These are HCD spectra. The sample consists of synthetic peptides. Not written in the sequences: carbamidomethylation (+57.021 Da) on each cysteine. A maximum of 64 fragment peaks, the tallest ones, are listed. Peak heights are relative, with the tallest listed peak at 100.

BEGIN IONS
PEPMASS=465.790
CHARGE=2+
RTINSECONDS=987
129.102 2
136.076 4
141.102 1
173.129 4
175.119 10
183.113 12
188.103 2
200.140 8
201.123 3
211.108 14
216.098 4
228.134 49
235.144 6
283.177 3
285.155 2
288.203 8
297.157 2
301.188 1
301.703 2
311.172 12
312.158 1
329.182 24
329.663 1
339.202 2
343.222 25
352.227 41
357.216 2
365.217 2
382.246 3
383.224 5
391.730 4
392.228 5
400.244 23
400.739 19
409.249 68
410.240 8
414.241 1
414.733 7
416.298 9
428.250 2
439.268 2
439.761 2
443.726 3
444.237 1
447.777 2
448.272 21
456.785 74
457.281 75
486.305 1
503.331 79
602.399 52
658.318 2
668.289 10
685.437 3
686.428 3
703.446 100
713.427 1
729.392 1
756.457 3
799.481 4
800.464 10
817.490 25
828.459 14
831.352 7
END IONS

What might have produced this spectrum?
LNTVSKIR (very high, 99%)

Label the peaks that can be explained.
173.129: TV-CO internal, 175.119: y1, 183.113: TV-H2O internal, 188.103: NT-CO internal, 200.140: a2, 201.123: TV internal, 211.108: b2-NH3, 216.098: NT internal, 228.134: b2, 288.203: y2, 301.188: a3, 301.703: y5²⁺, 311.172: b3-H2O, 312.158: b3-NH3, 329.182: b3, 343.222: y6-H2O²⁺, 352.227: y6²⁺, 400.244: y7-H2O²⁺, 400.739: y7-NH3²⁺, 409.249: y7²⁺, 410.240: b4-H2O, 416.298: y3, 428.250: b4, 456.785: p-H2O²⁺, 457.281: p-NH3²⁺, 486.305: y4-NH3, 503.331: y4, 602.399: y5, 685.437: y6-H2O, 703.446: y6, 756.457: b7, 799.481: y7-H2O, 800.464: y7-NH3, 817.490: y7

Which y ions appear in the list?
y1, y2, y3, y4, y5, y6 and y7.